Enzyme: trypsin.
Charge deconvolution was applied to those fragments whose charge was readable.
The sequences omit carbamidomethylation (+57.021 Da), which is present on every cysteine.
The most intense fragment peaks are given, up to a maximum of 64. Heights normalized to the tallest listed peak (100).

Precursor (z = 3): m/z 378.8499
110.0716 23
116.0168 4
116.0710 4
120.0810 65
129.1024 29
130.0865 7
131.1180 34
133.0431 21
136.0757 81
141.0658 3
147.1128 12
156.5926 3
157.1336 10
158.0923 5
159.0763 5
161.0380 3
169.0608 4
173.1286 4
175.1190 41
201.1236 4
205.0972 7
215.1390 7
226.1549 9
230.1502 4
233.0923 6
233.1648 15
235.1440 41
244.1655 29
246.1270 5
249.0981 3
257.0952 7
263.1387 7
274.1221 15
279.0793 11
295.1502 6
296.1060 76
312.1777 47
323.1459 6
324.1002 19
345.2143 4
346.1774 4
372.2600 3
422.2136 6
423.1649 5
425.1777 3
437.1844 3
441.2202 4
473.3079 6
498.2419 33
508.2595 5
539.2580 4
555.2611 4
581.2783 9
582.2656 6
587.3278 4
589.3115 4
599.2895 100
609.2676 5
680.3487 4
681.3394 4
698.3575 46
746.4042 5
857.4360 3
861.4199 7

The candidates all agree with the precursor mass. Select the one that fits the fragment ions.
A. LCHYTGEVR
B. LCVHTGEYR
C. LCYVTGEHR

Choose C, LCYVTGEHR. Match counts for b and y ions: 3 for A, 3 for B and 10 for C.

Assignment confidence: 0.99
Peaks accounted for: 110.0716 -> imm. H | 133.0431 -> imm. C(cam) | 136.0757 -> imm. Y | 141.0658 -> int. TG-H2O | 156.5926 -> y2^2 | 158.0923 -> y1-NH3 | 159.0763 -> int. TG | 173.1286 -> int. VT-CO | 175.1190 -> y1 | 201.1236 -> int. VT | 235.1440 -> int. YV-CO | 246.1270 -> a2 | 263.1387 -> int. YV | 274.1221 -> b2 | 295.1502 -> y2-NH3 | 296.1060 -> int. CY-CO | 312.1777 -> y2 | 324.1002 -> int. CY | 422.2136 -> y7-H2O^2 | 425.1777 -> int. TGEH | 437.1844 -> b3 | 441.2202 -> y3 | 498.2419 -> y4 | 581.2783 -> y5-H2O | 582.2656 -> y5-NH3 | 599.2895 -> y5 | 680.3487 -> y6-H2O | 698.3575 -> y6 | 861.4199 -> y7